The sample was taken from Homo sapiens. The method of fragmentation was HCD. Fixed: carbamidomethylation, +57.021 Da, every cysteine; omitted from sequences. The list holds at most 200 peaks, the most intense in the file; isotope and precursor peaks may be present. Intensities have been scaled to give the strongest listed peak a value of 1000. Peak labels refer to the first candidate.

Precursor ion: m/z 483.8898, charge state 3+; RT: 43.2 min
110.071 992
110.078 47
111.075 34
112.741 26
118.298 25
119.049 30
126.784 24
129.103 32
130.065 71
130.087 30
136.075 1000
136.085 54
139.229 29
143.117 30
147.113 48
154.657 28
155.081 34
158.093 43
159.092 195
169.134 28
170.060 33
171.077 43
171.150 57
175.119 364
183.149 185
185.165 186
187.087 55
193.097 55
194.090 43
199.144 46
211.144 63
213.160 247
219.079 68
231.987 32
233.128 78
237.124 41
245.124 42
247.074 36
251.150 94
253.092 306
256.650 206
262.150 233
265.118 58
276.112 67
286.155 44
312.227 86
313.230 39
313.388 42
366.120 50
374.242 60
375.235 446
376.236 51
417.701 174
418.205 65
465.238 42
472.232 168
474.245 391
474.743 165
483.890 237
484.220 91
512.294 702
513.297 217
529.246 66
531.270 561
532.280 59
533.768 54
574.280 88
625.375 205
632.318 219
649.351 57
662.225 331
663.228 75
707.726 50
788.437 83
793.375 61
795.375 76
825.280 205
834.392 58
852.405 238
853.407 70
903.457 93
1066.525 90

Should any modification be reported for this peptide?
Nope.

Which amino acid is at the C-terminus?
It is arginine (R).

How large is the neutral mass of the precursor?
(m/z − 1.00728) × 3 = 1448.648 Da.

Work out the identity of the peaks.
175.12 y1, 262.15 y2, 375.24 y3, 512.29 y4, 256.65 y4++, 625.38 y5, 788.44 y6, 903.46 y7, 1066.53 y8, 533.77 y8++, 253.09 b2, 662.23 b5, 825.28 b6, 158.09 y1-NH3, 245.12 y2-NH3, 366.12 b3-H2O, 483.89 p+++, 219.08 DM-CO internal, 247.07 DM internal, 251.15 LH internal, 110.07 Imm-H, 136.08 Imm-Y, 111.08 Imm-H isotope, 376.24 y3 isotope, 484.22 p+++ isotope, 513.30 y4 isotope, 663.23 b5 isotope

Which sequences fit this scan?
  HDMYDYLHLSR (high)